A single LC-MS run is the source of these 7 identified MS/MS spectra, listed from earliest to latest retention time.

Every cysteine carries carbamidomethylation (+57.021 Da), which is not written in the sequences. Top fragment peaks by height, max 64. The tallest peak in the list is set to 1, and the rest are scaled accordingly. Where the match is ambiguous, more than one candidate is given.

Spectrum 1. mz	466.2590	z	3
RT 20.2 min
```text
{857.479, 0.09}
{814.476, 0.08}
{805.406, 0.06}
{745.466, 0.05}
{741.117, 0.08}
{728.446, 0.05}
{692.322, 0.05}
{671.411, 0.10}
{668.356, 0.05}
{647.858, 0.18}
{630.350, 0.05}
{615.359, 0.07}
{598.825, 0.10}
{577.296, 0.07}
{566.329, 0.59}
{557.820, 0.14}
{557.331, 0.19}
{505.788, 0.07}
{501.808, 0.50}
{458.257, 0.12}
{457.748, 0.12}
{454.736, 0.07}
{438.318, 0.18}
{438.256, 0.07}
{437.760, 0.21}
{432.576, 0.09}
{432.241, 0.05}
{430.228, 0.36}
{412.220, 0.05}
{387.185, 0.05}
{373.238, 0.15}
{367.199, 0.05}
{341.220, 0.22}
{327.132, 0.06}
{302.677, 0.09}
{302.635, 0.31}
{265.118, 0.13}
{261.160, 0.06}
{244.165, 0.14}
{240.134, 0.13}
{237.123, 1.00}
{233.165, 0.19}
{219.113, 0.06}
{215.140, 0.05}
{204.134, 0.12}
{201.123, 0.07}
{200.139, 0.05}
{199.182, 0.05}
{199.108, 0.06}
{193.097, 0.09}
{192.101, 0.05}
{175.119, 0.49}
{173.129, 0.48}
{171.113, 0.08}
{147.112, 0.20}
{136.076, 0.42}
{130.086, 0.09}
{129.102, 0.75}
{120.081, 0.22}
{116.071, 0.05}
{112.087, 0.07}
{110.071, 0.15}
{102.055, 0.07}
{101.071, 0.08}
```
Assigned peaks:
mz,ion
175.119,y1
745.466,y6
373.238,y6++
437.760,y7++
501.808,y8++
566.329,y9++
647.858,y10++
432.241,y10+++
265.118,b2
615.359,y5-NH3
728.446,y6-NH3
857.479,y7-NH3
557.820,y9-NH3++
237.123,a2
173.129,internal SL-CO
201.123,internal SL
215.140,internal IT
387.185,internal EKE
102.055,Imm-E
112.087,Imm-R-NH3
136.076,Imm-Y
432.576,y10+++ isotope
Peptide call: TYEKEITSLRR at M+1
Confidence: high, 99%
Species: Echinococcus multilocularis; Neutral mass: 1395.755 Da (M+1 peak); Residues the ladder does not order: I6-R10

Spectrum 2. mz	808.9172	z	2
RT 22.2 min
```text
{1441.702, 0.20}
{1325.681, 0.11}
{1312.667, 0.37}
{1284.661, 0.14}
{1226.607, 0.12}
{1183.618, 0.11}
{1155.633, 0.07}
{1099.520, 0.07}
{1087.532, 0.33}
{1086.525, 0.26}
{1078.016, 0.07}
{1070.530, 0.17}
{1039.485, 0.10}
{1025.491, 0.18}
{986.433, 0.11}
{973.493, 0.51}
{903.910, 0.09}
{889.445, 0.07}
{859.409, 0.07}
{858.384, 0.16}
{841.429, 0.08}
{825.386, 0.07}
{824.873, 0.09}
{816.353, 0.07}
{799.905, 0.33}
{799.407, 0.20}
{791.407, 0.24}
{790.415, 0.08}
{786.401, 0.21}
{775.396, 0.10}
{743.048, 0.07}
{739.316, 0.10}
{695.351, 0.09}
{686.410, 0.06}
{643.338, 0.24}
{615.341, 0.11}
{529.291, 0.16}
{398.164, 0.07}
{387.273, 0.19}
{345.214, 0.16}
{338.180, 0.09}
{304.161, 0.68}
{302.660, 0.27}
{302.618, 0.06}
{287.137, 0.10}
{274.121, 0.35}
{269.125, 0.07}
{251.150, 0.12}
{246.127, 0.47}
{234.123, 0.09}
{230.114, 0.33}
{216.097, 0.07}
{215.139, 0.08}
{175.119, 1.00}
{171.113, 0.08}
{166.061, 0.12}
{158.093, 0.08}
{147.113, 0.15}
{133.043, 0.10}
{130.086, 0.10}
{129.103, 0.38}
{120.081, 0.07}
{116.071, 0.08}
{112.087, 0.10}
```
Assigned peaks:
mz,ion
175.119,y1
304.161,y2
775.396,y7
973.493,y9
1087.532,y10
274.121,b2
529.291,b4
643.338,b5
841.429,b7
1070.530,b10
1183.618,b11
1312.667,b12
1441.702,b13
158.093,y1-NH3
287.137,y2-NH3
859.409,y8-NH3
1226.607,y11-NH3
1325.681,y12-NH3
133.043,a1
246.127,a2
615.341,a5
1155.633,a11
799.407,parent-H2O++
799.905,parent-NH3++
230.114,internal TGA
112.087,Imm-R-NH3
Peptide call: CIVRNPTTGALEER at M+1
Confidence: high, 99%
Species: Echinococcus multilocularis; Neutral mass: 1615.820 Da (M+1 peak); Residues the ladder does not order: C1-I2, V3-R4, P6-T7, T8-A10

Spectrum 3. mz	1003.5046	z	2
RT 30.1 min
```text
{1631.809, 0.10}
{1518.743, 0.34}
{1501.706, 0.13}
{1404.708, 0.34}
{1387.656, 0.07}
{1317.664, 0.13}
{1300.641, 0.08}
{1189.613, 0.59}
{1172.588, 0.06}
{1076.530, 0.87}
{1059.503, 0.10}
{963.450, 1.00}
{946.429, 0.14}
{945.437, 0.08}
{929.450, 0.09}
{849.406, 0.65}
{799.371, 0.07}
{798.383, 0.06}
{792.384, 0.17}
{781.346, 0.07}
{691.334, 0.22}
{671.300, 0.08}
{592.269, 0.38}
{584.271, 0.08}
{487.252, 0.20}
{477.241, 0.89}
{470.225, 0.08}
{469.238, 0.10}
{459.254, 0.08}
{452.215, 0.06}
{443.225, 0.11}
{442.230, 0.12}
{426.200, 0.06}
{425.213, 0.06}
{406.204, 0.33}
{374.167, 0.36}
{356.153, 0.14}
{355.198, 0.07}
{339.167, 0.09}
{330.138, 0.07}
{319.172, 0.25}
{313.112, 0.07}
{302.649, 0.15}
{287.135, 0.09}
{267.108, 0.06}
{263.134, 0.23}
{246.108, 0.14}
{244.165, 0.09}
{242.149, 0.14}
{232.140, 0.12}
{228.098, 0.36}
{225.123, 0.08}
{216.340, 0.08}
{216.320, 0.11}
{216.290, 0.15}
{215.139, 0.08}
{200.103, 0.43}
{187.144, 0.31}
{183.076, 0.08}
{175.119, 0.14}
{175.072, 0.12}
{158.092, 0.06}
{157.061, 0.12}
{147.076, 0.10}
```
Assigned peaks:
mz,ion
175.119,y1
232.140,y2
319.172,y3
406.204,y4
477.241,y5
592.269,y6
691.334,y7
792.384,y8
849.406,y9
963.450,y10
1076.530,y11
1189.613,y12
1317.664,y13
1404.708,y14
1518.743,y15
175.072,b2
246.108,b3
374.167,b4
487.252,b5
158.092,y1-NH3
945.437,y10-H2O
946.429,y10-NH3
1059.503,y11-NH3
1172.588,y12-NH3
1300.641,y13-NH3
157.061,b2-H2O
228.098,b3-H2O
356.153,b4-H2O
469.238,b5-H2O
470.225,b5-NH3
584.271,b6-NH3
671.300,b7-NH3
798.383,b8-H2O
147.076,a2
459.254,a5
200.103,internal AQ
242.149,internal QL
287.135,internal SAQ
330.138,internal NSQ
443.225,internal QLNS
Peptide call: SSAQLNSQLLNGTVDASSGR at M+1
Confidence: high, 99%
Species: Echinococcus multilocularis; Neutral mass: 2004.995 Da (M+1 peak); Residues the ladder does not order: none

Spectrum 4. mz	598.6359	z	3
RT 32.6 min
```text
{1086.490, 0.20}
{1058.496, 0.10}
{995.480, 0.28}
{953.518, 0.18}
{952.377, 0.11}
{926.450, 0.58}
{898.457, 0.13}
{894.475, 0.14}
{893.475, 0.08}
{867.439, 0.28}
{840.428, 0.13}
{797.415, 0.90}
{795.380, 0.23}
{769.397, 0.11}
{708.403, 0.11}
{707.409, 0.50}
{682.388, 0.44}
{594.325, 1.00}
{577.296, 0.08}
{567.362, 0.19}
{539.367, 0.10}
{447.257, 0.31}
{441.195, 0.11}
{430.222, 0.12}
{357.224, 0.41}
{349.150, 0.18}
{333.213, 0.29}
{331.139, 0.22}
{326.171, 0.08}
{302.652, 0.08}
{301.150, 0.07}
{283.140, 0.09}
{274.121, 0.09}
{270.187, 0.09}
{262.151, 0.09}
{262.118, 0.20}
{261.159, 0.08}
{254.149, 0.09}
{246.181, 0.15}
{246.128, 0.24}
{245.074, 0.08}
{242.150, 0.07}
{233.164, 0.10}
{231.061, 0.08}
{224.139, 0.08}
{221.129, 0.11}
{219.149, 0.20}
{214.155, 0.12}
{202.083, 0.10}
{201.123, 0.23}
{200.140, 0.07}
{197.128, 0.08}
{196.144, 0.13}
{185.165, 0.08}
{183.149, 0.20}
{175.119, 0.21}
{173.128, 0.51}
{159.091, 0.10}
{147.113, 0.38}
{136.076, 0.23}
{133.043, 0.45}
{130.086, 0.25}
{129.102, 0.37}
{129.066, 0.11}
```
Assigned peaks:
mz,ion
147.113,y1
246.181,y2
333.213,y3
447.257,y4
594.325,y5
707.409,y6
867.439,y7
201.123,b2
357.224,b3
567.362,b5
682.388,b6
797.415,b7
926.450,b8
1086.490,b9
129.102,y1-H2O
130.086,y1-NH3
577.296,y5-NH3
173.128,a2
539.367,a5
898.457,a8
1058.496,a9
202.083,internal NS
231.061,internal DD
233.164,internal IF-CO
246.128,internal CI-CO
261.159,internal IF
262.118,internal FN
274.121,internal CI
283.140,internal NSV-H2O
301.150,internal NSV
326.171,internal PID
331.139,internal FNS-H2O
349.150,internal FNS
441.195,internal PIDD
133.043,Imm-C(cam)
Peptide call: SLRPIDDECIFNSVK at M+1
Confidence: high, 99%
Species: Echinococcus multilocularis; Neutral mass: 1792.886 Da (M+1 peak); Residues the ladder does not order: S1-L2, P4-I5

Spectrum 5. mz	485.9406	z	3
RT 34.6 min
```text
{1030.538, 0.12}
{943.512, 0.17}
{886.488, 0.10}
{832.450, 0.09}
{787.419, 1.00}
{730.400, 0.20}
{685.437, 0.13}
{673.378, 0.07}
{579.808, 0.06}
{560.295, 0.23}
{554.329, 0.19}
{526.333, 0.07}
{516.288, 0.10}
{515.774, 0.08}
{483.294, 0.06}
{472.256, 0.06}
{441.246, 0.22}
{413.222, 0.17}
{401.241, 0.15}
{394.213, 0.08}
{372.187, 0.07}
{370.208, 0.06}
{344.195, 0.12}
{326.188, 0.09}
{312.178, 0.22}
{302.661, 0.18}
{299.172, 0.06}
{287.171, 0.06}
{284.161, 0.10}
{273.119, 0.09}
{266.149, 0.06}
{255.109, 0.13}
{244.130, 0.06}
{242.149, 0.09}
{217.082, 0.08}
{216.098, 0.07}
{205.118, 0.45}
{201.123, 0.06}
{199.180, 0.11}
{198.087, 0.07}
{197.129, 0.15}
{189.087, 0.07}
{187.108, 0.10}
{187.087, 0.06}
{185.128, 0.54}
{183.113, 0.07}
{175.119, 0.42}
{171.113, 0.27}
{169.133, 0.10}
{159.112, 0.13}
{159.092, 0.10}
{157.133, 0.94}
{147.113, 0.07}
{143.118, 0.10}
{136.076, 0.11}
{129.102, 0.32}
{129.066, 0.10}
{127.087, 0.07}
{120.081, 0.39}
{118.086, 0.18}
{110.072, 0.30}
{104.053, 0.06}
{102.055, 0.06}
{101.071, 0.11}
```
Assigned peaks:
mz,ion
175.119,y1
312.178,y2
413.222,y3
560.295,y4
673.378,y5
730.400,y6
787.419,y7
394.213,y7++
886.488,y8
943.512,y9
472.256,y9++
1030.538,y10
515.774,y10++
579.808,y12++
185.128,b2
157.133,a2
101.071,internal GA-CO
129.066,internal GA
143.118,internal IG-CO
171.113,internal IG
198.087,internal GAS-H2O
216.098,internal GAS
242.149,internal IGA
244.130,internal SGV
273.119,internal GASG
110.072,Imm-H
120.081,Imm-F
Peptide call: ALIGASGVGGLFTHR
Confidence: high, 99%
Species: Echinococcus multilocularis; Neutral mass: 1454.800 Da; Specificity: one end was not made by the enzyme; Residues the ladder does not order: A1-L2, G4-A5

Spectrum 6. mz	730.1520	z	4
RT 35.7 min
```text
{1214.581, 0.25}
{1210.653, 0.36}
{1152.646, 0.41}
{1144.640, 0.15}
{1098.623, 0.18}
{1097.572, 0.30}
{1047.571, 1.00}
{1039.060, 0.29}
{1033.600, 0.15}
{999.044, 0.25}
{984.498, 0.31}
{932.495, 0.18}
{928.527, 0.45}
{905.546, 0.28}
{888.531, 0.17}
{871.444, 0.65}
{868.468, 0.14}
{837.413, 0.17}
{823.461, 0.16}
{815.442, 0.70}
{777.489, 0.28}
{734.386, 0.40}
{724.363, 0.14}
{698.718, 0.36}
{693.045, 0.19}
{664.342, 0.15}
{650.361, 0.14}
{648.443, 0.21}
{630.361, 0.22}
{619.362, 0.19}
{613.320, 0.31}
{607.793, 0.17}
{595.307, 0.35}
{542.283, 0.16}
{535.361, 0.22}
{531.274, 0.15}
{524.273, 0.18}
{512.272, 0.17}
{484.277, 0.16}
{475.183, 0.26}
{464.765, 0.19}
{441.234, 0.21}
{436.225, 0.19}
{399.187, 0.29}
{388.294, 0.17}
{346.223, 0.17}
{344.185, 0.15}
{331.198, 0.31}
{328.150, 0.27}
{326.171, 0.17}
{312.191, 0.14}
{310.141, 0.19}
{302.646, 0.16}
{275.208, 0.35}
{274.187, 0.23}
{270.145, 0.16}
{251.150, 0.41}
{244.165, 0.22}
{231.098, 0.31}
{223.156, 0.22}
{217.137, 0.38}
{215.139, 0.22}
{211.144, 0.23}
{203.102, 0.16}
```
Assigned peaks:
mz,ion
275.208,y2
388.294,y3
535.361,y4
648.443,y5
777.489,y6
905.546,y7
1033.600,y8
999.044,y17++
1047.571,y18++
698.718,y18+++
1152.646,y20++
270.145,b3
399.187,b4
512.272,b5
613.320,b6
823.461,b8
1144.640,y9-H2O
1039.060,y18-NH3++
595.307,b6-H2O
484.277,a5
310.141,internal PTE-H2O
312.191,internal LTP
328.150,internal PTE
441.234,internal PTEL
542.283,internal PTELT
650.361,internal PPLRDA
Peptide call: APTELTPLPPLRDAPANEQQELFIKK at M+1
Confidence: high, 99%
Species: Echinococcus multilocularis; Neutral mass: 2916.579 Da (M+1 peak); Residues the ladder does not order: A1-T3, P7-L8, P10-E18

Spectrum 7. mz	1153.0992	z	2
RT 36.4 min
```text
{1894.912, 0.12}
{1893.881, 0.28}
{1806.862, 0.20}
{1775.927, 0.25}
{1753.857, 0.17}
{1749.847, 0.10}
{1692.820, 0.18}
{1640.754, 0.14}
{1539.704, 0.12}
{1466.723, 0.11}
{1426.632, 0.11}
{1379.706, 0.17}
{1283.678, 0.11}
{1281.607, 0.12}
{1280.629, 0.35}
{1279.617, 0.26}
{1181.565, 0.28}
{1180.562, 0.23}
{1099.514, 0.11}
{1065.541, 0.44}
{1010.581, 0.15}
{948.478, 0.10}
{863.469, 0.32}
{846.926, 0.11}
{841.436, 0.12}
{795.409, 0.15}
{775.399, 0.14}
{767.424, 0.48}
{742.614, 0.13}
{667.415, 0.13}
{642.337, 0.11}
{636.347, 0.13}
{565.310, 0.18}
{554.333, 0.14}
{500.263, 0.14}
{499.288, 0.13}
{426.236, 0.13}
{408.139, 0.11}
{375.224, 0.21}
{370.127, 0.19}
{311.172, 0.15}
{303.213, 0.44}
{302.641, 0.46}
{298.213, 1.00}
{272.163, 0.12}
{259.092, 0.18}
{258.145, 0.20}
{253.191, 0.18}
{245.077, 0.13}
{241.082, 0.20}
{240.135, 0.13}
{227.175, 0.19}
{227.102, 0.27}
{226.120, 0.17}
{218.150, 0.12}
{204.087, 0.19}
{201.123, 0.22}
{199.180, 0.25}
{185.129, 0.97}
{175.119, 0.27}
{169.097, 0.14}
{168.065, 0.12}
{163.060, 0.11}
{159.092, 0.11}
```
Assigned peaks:
mz,ion
303.213,y2
565.310,y4
636.347,y5
863.469,y7
1065.541,y9
1180.562,y10
185.129,b2
298.213,b3
240.135,internal ISG-H2O
258.145,internal ISG
1181.565,y10 isotope
Peptide call: AIIISGGPESVVDSDNLAFDRK at M+2
Confidence: fairly high, 90%
Species: Echinococcus multilocularis; Neutral mass: 2304.184 Da (M+2 peak); Residues the ladder does not order: A1-I2, I4-V12, S14-D15, N16-L17, F19-D20, R21-K22

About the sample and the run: The sample was taken from Echinococcus multilocularis. Vesicle tissue lysed in 8 M urea, reduced, alkylated, short SDS-PAGE, lane cut into five slices, in-gel trypsin digestion; nanoLC C18 40-min gradient on Q Exactive, data-dependent top-10 label-free acquisition. Conditions of this sample: material: metacestode vesicle tissue; method: nanoLC C18, Q Exactive, data-dependent label-free. The peptides come from proteins digested with trypsin. Precursors were fragmented using HCD.